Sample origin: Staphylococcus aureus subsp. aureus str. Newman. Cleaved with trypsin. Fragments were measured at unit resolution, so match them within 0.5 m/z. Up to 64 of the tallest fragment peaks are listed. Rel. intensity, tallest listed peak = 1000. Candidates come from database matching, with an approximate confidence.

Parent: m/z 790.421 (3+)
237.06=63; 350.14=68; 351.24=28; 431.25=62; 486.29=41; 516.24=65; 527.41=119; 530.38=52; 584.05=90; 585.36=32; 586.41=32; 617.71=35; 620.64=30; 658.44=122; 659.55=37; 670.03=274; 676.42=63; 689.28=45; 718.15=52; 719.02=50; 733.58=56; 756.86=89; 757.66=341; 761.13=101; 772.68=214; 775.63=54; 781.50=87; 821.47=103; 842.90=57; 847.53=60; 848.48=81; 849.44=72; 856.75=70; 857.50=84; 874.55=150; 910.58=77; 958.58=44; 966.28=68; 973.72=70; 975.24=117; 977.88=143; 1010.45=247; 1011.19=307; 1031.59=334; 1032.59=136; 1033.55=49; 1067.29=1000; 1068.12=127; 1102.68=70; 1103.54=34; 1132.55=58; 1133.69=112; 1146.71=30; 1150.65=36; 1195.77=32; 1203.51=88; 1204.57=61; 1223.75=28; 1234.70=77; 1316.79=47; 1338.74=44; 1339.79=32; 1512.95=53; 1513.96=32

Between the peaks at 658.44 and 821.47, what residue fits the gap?
The gap comes to 163.03. The residue that fits is tyrosine (Y), residue mass 163.06.

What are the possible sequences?
VHLAEIGHPVIGDPLYGDSTLR[+10.0083]
ID confidence: 99%

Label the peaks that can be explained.
b2 237.06, b3 350.14, y4 486.29, b10 2+ 527.41, b11 2+ 584.05, y6 658.44, y6 13C 659.55, b13 2+ 670.03, y14 2+ 756.86, y7 821.47, b16-H2O 2+ 847.53, b16 2+ 856.75, b8 857.50, y17 2+ 910.58, y18 2+ 975.24, y19 2+ 1010.45, y9 1031.59, y9 13C 1032.59, y20 2+ 1067.29, y10 1146.71, y11 1203.51, y11 13C 1204.57, b12 1223.75, y12 1316.79, b13 1338.74, b13 13C 1339.79, y14 1512.95, y14 13C 1513.96

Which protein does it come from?
RNA pseudouridylate synthase (NWMN_1742, A0A0H3K905), residues 226 to 247.

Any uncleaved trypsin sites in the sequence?
No site was missed.